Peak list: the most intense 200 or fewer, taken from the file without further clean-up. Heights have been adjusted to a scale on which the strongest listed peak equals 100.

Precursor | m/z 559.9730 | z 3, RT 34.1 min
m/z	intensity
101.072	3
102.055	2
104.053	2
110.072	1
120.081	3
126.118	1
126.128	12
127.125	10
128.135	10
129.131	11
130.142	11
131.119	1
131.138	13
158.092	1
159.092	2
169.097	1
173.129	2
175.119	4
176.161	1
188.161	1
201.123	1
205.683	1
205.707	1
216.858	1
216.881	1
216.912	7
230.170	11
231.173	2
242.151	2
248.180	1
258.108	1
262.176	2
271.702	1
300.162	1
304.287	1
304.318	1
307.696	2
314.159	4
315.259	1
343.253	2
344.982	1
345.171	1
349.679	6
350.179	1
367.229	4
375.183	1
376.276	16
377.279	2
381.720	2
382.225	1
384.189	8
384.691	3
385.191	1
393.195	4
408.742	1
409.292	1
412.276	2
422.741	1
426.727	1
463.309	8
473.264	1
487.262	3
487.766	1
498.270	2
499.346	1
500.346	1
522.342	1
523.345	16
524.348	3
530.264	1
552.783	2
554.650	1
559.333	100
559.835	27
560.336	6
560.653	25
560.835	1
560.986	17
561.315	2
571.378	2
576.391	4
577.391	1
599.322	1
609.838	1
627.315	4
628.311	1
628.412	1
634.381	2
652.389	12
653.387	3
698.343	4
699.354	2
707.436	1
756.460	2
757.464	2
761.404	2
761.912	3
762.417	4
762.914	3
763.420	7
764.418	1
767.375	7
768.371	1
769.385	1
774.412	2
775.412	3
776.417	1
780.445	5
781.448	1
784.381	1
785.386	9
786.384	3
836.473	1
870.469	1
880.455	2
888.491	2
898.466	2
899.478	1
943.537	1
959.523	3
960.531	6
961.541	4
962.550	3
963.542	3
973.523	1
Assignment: [+229.1629]-HMEASLQEFK[+229.1629] - 99%
Modified residues: a TMT 6/10/11-plex tag on the N-terminus and a TMT 6/10/11-plex tag on K10 | Monoisotopic mass: 1676.8962 Da | Precursor mass error: +0.6 ppm | Backbone bonds with an ion: 9 of 9 | Source protein: Insulin-like growth factor-binding protein 5 (Igfbp5, P24594) | Protein positions: 194-203 | Observed mass: 1676.897 Da | Residues the ladder does not order: none
Explained peaks: y(1)+ 376.276; y(2)+ 523.345; tag reporter 131.138; y(3)+ 652.389; tag reporter 126.128; tag reporter 129.131; tag reporter 130.142; cleaved tag 230.170; tag reporter 127.125; tag reporter 128.135; b(5)+ 785.386; b(5)-H2O++ 384.189; y(4)-NH3+ 763.420; b(5)-H2O+ 767.375; b(4)++ 349.679; y(4)+ 780.445; b(3)++ 314.159; b(4)+ 698.343; b(5)++ 393.195; b(3)+ 627.315; b(1)+ 367.229; imm. F 120.081; imm. Q 101.072; b(5)-H2O++ isotope 384.691; b(5)+ isotope 786.384; y(2)+ isotope 524.348; y(3)+ isotope 653.387; imm. E 102.055; y(1)+ isotope 377.279; imm. M 104.053; b(6)+ 898.466; cleaved tag isotope 231.173; b(2)+ 498.270; y(4)-H2O++ 381.720; y(3)-H2O+ 634.381; SL-CO internal 173.129; LQ internal 242.151; y(2)++ 262.176; b(6)-H2O+ 880.455; y(4)-NH3+ isotope 764.418; QE internal 258.108; y(4)-H2O++ isotope 382.225; y(4)+ isotope 781.448; imm. H 110.072; a(6)+ 870.469; tag reporter 126.118; b(5)-H2O++ 2nd isotope 385.191; b(4)++ isotope 350.179; a(3)+ 599.322; SL internal 201.123

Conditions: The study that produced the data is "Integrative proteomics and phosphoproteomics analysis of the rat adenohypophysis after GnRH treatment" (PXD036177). Sample origin: Rattus norvegicus. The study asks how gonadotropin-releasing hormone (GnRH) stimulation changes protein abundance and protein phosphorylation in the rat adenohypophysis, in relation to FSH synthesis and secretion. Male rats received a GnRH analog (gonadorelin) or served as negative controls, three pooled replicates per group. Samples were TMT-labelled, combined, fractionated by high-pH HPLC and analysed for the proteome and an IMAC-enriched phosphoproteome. The sample: material: adenohypophysis; multiplexed conditions: negative control and GnRH (gonadorelin) treated. enzyme=trypsin. Tandem mass spectra were obtained on Q Exactive HF by means of HCD fragmentation.